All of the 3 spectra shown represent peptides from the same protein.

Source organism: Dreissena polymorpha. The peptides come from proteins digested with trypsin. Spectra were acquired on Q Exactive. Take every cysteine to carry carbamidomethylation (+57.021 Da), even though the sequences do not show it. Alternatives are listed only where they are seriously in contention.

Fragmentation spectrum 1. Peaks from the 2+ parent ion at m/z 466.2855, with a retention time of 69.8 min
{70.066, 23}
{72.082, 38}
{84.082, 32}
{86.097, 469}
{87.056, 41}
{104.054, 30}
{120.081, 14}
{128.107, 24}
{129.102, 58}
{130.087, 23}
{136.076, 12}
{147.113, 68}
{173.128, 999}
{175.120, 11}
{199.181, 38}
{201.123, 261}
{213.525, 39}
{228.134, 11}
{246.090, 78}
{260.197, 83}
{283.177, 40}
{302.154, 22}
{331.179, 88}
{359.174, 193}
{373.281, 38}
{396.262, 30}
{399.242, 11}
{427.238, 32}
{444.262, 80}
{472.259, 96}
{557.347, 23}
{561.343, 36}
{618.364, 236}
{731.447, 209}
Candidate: SLLGGMLIK
Confidence in the match: confident, 99%
Also possible: none close
Explained peaks: 84.082 is immonium K-NH3; 86.097 is immonium L/I; 104.054 is immonium M; 129.102 is y1-H2O; 130.087 is y1-NH3; 147.113 is y1; 173.128 is a2; 201.123 is b2; 228.134 is internal LGG; 246.090 is internal GGM; 260.197 is y2; 302.154 is internal GML; 359.174 is internal LGGM; 373.281 is y3; 561.343 is y5; 618.364 is y6; 731.447 is y7

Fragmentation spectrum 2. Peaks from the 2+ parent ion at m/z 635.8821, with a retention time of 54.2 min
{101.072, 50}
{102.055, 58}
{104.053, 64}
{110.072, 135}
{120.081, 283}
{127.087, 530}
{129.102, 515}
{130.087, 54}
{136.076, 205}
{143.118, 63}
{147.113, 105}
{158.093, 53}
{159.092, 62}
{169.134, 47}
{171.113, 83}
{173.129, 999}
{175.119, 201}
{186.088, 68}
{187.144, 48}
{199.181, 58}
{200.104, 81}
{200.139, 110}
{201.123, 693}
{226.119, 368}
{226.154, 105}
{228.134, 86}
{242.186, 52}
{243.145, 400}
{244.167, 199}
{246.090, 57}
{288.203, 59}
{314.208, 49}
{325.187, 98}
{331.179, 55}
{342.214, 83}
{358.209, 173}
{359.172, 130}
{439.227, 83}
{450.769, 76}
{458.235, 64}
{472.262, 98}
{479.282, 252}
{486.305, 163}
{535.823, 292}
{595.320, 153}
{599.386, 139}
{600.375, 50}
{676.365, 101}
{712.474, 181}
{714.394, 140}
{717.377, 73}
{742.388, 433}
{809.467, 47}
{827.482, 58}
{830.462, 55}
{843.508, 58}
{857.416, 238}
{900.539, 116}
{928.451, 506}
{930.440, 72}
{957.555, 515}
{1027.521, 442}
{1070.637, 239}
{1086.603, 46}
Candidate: SLLGGMLIKNPK
Confidence in the match: confident, 99%
Also possible: none close
Explained peaks: 104.053 is immonium M; 129.102 is y1-H2O; 130.087 is y1-NH3; 147.113 is y1; 173.129 is a2; 201.123 is b2; 226.154 is y2-H2O; 228.134 is internal LGG; 244.167 is y2; 246.090 is internal GGM; 314.208 is b3; 358.209 is y3; 359.172 is internal LGGM; 450.769 is y8(2+); 479.282 is y9(2+); 486.305 is y4; 535.823 is y10(2+); 599.386 is y5; 712.474 is y6; 843.508 is y7; 900.539 is y8; 957.555 is y9; 1070.637 is y10

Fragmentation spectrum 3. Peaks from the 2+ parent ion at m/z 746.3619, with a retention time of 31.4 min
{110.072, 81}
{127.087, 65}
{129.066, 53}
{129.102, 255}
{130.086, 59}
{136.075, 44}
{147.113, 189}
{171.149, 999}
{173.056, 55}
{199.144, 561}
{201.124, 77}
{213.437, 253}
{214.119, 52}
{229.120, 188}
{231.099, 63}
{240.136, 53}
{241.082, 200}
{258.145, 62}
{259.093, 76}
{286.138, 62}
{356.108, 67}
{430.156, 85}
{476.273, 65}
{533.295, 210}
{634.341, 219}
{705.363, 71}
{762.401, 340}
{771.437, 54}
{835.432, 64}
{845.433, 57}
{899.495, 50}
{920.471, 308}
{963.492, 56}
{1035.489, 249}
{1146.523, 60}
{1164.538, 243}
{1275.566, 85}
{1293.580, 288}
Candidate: VVEEDGTGATGSLEK
Confidence in the match: confident, 99%
Also possible: none close
Explained peaks: 129.066 is internal GA; 129.102 is y1-H2O; 130.086 is y1-NH3; 147.113 is y1; 171.149 is a2; 173.056 is internal DG; 199.144 is b2; 201.124 is internal SL; 229.120 is internal VE; 231.099 is internal EE-CO; 241.082 is internal EE-H2O; 258.145 is y2-H2O; 259.093 is internal EE; 476.273 is y4; 533.295 is y5; 634.341 is y6; 762.401 is y8; 845.433 is y9-H2O; 920.471 is y10; 1035.489 is y11; 1146.523 is y12-H2O; 1164.538 is y12; 1275.566 is y13-H2O; 1293.580 is y13

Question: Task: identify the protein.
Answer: non-specific serine/threonine protein kinase (DPMN_097458, A0A9D4LBT6).

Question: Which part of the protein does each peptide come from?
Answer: VVEEDGTGATGSLEK (113-127), SLLGGMLIK (364-372), SLLGGMLIKNPK (364-375).

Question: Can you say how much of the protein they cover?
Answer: The covered part amounts to 27 of 486 residues (6%).